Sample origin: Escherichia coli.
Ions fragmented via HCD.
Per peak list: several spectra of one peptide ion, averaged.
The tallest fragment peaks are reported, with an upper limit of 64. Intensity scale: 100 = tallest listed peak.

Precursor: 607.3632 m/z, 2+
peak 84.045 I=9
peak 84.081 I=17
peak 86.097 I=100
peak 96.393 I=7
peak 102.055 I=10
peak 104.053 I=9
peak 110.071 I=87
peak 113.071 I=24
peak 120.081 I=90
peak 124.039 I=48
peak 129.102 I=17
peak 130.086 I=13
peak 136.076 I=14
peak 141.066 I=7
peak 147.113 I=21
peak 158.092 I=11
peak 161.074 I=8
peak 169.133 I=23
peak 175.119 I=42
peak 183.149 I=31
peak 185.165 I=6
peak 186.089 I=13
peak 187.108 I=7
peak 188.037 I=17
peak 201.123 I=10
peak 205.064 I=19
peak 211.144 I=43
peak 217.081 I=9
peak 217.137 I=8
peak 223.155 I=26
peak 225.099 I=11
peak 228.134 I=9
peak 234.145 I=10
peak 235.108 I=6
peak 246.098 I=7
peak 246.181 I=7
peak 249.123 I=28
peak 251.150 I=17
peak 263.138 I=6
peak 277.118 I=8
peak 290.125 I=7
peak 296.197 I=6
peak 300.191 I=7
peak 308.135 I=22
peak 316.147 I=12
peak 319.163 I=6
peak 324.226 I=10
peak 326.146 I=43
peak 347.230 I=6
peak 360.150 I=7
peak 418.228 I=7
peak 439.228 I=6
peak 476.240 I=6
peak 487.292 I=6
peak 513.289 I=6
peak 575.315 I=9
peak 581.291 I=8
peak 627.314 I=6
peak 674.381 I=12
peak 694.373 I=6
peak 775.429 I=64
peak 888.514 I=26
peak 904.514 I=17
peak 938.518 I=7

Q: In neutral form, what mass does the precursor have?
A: First m/z − 1.00728, then × 2: 1212.712 Da.

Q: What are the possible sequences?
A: LPVPLIYVGDK
Certainty: near certain, 99%
Also possible: none close

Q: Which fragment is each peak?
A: [(147.11, "y1"), (319.16, "y3"), (418.23, "y4"), (581.29, "y5"), (694.37, "y6"), (904.51, "y8"), (211.14, "b2"), (129.10, "y1-H2O"), (130.09, "y1-NH3"), (183.15, "a2"), (324.23, "PLI internal"), (487.29, "PLIY internal"), (84.08, "immonium K-NH3"), (86.10, "immonium L/I"), (136.08, "immonium Y")]

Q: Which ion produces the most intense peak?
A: For m/z 86.097, the assignment is immonium L/I: the immonium ion of leucine or isoleucine.

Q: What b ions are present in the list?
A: b2.

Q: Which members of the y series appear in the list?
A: y1, y3, y4, y5, y6 and y8.

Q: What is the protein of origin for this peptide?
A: 2,3-bisphosphoglycerate-independent phosphoglycerate mutase (gpmI, P37689), residues 466 to 476.